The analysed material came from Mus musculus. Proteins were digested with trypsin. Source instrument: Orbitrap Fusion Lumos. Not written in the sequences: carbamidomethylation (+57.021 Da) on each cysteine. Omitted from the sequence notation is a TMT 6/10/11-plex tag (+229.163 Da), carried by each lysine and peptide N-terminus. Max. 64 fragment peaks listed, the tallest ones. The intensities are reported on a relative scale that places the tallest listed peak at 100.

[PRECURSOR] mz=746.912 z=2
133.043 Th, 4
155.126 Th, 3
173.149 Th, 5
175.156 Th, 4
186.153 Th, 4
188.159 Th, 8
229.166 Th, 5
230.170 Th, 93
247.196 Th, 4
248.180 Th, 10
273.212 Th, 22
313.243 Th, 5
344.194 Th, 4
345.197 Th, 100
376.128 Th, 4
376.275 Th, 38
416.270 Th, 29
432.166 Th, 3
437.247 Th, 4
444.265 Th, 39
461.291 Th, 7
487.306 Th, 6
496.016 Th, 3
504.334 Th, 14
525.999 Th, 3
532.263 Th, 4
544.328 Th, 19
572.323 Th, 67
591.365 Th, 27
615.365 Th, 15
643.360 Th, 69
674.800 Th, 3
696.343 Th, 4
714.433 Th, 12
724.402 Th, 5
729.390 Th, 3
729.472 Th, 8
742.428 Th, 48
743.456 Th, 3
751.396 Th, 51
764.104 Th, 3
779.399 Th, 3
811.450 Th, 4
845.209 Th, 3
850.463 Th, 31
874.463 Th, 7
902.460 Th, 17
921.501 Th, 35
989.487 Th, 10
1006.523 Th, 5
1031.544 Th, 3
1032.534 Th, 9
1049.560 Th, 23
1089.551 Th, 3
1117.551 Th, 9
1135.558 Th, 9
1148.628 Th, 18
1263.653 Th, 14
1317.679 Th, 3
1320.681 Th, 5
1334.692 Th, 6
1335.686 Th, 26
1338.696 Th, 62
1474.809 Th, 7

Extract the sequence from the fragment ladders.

The neutral mass is 1491.809 Da for the 2+ precursor at m/z 746.912.

y ions in order from the C-terminus, measured from water plus a proton (19.018):
y1 376.275: +357.257 = K(+229.16)
y2 504.334: +128.059 = Q
y3 591.365: +87.031 = S
y4 751.396: +160.031 = C(+57.02)
y5 850.463: +99.067 = V
y6 921.501: +71.038 = A
y7 1049.560: +128.059 = Q
y8 1148.628: +99.068 = V
Remainder from the last y ion to MH+: 344.19 = D with the terminal +229.16

The b ions, taken from the N-terminus, build up from a proton (1.007):
b1 345.197: +344.190 = D with the terminal +229.16
b2 444.265: +99.068 = V
b3 572.323: +128.058 = Q
b4 643.360: +71.037 = A
b5 742.428: +99.068 = V
b6 902.460: +160.032 = C(+57.02)
b7 989.487: +87.027 = S
b8 1117.551: +128.064 = Q
The last b ion falls 357.26 short of MH+ minus water, which corresponds to K(+229.16)

The match is the peptide DVQAVCSQK. Its calculated mass is 1491.812 Da.

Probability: 0.99
Marked peaks: 345.197 b1, 230.170 tag ion, 643.360 b4, 572.323 b3, 751.396 y4, 742.428 b5, 444.265 b2, 376.275 y1, 921.501 y6, 850.463 y5, 416.270 a2, 591.365 y3, 1049.560 y7, 544.328 a3, 1148.628 y8, 902.460 b6, 615.365 a4, 504.334 y2, 714.433 a5, 989.487 b7, 1032.534 y7-NH3, 1117.551 b8, 874.463 a6, 487.306 y2-NH3, 376.128 CSQ internal, 133.043 immonium C(cam), 1031.544 y7-H2O, 1089.551 a8